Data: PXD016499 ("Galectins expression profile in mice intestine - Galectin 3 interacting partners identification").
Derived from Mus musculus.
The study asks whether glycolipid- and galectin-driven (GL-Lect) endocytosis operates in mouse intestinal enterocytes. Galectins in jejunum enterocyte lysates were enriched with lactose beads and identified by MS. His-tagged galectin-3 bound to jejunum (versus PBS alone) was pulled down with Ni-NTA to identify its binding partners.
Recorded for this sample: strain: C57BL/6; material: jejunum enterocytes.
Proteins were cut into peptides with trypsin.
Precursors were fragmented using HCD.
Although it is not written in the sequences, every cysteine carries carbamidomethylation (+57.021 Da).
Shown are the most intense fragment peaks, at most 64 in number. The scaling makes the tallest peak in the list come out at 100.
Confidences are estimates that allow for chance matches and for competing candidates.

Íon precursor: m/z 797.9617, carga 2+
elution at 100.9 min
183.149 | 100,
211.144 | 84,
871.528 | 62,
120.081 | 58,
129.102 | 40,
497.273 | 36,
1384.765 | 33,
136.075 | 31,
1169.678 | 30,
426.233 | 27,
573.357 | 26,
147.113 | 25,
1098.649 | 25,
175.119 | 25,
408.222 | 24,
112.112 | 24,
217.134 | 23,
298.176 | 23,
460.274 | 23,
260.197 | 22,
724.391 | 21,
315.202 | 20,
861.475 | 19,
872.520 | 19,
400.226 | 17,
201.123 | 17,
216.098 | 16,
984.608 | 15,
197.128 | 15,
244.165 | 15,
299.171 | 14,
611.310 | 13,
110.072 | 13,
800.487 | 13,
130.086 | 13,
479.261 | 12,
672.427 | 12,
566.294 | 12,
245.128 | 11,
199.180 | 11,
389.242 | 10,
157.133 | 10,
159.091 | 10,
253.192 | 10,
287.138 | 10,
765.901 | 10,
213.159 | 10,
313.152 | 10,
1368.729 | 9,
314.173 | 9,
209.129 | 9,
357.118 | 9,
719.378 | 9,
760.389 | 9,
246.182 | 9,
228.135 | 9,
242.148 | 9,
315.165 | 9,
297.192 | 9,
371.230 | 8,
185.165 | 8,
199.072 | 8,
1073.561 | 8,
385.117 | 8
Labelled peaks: 112.112: a1; 129.102: y1-H2O; 130.086: y1-NH3; 147.113: y1; 183.149: a2; 185.165: int(VL-CO); 211.144: b2; 213.159: int(VL); 216.098: int(SQ); 228.135: int(NI); 260.197: y2; 298.176: b3; 299.171: int(ANI); 314.173: int(LAE); 371.230: y3-H2O; 389.242: y3; 408.222: b4-H2O; 426.233: b4; 460.274: y4; 479.261: b5-H2O; 497.273: b5; 573.357: y5; 611.310: b6; 672.427: y6; 724.391: b7; 800.487: y7; 871.528: y8; 984.608: y9; 1098.649: y10; 1169.678: y11; 1384.765: y13
Matches:
1) (+26)-LASQANIAQVLAELK, fairly confident, 90%
Theoretical neutral mass: 1593.9090 Da; Error: -0.1 ppm; Explained intensity: 63%; Bonds covered: 13 of 14; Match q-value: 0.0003; Neutral mass: 1593.909 Da; Stretches of unproven order: L1-A2